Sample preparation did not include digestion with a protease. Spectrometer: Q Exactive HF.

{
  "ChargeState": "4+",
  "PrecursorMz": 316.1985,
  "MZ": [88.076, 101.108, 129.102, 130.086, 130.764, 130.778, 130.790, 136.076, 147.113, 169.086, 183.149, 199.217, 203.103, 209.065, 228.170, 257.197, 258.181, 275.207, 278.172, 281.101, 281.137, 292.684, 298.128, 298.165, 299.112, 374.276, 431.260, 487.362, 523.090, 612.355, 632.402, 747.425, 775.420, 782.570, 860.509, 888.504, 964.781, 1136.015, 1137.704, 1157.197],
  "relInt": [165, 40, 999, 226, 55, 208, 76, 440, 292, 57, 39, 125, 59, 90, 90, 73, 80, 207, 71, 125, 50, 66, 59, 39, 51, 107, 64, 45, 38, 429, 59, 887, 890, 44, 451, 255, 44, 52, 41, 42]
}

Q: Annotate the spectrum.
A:
y1 147.113
y2 275.207
y3 374.276
y4 487.362
b4^2 278.172
b5 612.355
b6 775.420
b7 888.504
y1-18 129.102
y1-17 130.086
y2-18 257.197
y2-17 258.181
b5-17^2 298.165
a6 747.425
a7 860.509
int(VK) 228.170
immonium K 101.108
immonium Y 136.076

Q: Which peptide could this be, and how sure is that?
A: RIREGYLVKK
Confidence in the match: 99%

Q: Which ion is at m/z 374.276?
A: The signal at m/z 374.276 corresponds to y3, namely the last 3 residues (VKK), charge 1+.

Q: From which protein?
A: Pleckstrin (PLEK, P08567), residues 5 to 14.